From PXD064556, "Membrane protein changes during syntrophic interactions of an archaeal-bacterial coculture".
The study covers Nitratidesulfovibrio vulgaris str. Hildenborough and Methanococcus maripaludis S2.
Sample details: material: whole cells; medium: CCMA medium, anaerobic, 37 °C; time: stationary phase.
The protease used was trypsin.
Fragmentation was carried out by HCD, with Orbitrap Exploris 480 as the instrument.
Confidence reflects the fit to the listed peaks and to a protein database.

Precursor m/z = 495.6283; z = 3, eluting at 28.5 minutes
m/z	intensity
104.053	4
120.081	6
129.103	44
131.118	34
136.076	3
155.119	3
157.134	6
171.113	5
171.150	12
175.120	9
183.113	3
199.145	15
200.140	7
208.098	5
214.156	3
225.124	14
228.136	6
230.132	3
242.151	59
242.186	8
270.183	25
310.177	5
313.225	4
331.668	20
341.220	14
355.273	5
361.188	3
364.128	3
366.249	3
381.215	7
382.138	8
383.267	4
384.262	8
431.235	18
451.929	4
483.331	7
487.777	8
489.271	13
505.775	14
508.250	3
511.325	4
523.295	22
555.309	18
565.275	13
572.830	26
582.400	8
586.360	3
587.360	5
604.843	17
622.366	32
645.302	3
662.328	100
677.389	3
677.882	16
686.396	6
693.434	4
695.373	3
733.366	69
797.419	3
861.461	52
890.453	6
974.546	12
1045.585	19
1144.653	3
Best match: LQVVAIKAPGFGER [high]
PTMs: none
Calculated monoisotopic mass: 1483.8511 Da
Explained intensity: 73%
Backbone bonds with an ion: 12 of 13
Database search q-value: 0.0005
Species: Nitratidesulfovibrio vulgaris
Neutral mass: 1483.863 Da
Cleavage: one end was not made by the enzyme
Order not fixed by the main ion series: G12-E13
Explained peaks:
mz,ion
175.120,y1+
361.188,y3+
508.250,y4+
565.275,y5+
662.328,y6+
331.668,y6++
733.366,y7+
861.461,y8+
431.235,y8++
974.546,y9+
487.777,y9++
1045.585,y10+
523.295,y10++
1144.653,y11+
572.830,y11++
622.366,y12++
686.396,y13++
242.151,b2+
341.220,b3+
511.325,b5+
645.302,y6-NH3+
677.389,y13-H2O++
677.882,y13-NH3++
225.124,b2-NH3+
214.156,a2+
313.225,a3+
483.331,a5+
171.113,internal-VA
171.150,internal-VV-CO
199.145,internal-VV
200.140,internal-KA
228.136,internal-QV
242.186,internal-IK
270.183,internal-VVA
383.267,internal-VVAI
384.262,internal-AIKA
120.081,Imm-F